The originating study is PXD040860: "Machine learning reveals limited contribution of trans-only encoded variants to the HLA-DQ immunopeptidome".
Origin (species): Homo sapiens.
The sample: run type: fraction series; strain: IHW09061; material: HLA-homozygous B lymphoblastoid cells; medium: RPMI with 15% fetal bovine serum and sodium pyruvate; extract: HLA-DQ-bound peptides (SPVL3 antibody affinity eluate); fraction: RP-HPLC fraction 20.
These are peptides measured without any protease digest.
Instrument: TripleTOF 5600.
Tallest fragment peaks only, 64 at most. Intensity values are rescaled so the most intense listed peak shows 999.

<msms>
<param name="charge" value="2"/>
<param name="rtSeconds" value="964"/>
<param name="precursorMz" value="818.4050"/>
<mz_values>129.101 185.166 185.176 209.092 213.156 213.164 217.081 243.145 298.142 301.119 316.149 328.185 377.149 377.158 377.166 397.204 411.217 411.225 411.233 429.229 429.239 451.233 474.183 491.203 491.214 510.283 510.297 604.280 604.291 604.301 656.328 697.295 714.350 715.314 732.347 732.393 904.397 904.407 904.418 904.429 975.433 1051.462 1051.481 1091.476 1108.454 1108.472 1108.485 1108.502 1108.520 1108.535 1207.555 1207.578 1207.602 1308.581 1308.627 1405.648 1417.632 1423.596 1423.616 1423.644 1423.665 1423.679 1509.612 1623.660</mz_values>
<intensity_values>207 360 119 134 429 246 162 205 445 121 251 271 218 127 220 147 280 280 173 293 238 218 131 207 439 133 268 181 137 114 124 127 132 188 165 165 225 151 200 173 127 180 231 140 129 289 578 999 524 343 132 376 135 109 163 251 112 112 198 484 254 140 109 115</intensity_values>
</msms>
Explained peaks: {"y3 +KDD": 377.166, "y4 +N": 491.214, "y5 +I": 604.291, "y6 +Q": 732.347, "y8 +GD": 904.397, "y9 +F": 1051.462, "y10 +G": 1108.485, "y11 +V": 1207.555, "y11^2": 604.280, "y13 +DT": 1423.644, "b2 +IV": 213.156, "b3 +D": 328.185, "b4 +T": 429.239, "b7 +VGF": 732.393, "b9 +GD": 904.429, "y4-NH3": 474.183, "y6-H2O": 714.350, "y6-NH3": 715.314, "y10-NH3": 1091.476, "b4-H2O": 411.225, "b5-H2O": 510.297, "a2": 185.166, "int(DT)": 217.081, "int(NK)": 243.145, "int(VDT-H2O)": 298.142, "int(VDT)": 316.149, "int(GFGD)": 377.149}
ID: IVDTVGFGDQINKDD (0.99)
Mods: none | Monoisotopic mass: 1634.7788 Da | Precursor mass error: +10.2 ppm | Cleavages seen: 10 of 14 | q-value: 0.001 | Taxon: Homo sapiens | Precursor neutral mass: 1634.795 Da | Order not fixed by the main ion series: I1-V2, G8-D9, K13-D15